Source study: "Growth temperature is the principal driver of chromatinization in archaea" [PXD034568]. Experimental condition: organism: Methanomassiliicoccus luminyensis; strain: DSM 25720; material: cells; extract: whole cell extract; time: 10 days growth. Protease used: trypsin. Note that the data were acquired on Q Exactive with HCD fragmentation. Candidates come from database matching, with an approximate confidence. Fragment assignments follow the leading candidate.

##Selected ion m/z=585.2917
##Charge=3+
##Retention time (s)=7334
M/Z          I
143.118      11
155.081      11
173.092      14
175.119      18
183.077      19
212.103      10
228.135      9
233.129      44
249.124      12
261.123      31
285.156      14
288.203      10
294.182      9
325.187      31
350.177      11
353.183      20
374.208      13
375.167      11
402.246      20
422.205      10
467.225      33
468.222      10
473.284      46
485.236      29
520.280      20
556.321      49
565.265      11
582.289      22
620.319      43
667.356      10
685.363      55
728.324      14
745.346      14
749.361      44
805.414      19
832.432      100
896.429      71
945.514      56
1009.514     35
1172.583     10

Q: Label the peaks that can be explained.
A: 175.119 = y1 +R; 288.203 = y2 +I; 402.246 = y3 +N; 473.284 = y4 +A; 620.319 = y5 +M(ox); 749.361 = y6 +E; 896.429 = y7 +F; 1009.514 = y8 +L; 1172.583 = y9 +Y; 485.236 = b5; 582.289 = b6 +P; 745.346 = b7 +Y; 556.321 = y5-CH4SO; 685.363 = y6-CH4SO; 832.432 = y7-CH4SO; 945.514 = y8-CH4SO; 183.077 = b2-H2O; 353.183 = b4-H2O; 467.225 = b5-H2O; 565.265 = b6-NH3; 728.324 = b7-NH3; 173.092 = a2; 212.103 = internal NP; 228.135 = internal LN; 233.129 = internal PY-CO; 261.123 = internal PY; 285.156 = internal GLN; 325.187 = internal LNP; 374.208 = internal PYL; 375.167 = internal NPY

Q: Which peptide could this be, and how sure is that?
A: EAGLNPYLFEM(ox)ANIR [confident, 99%]

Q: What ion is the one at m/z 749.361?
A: It is y6 at m/z 749.361: the last 6 residues (EMANIR), charge 1+.

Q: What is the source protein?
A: CoB--CoM heterodisulfide reductase iron-sulfur subunit A (MMINT_04810, R9T911, Methanomassiliicoccus intestinalis), residues 535 to 549; it is shared, with other genes numbering 1.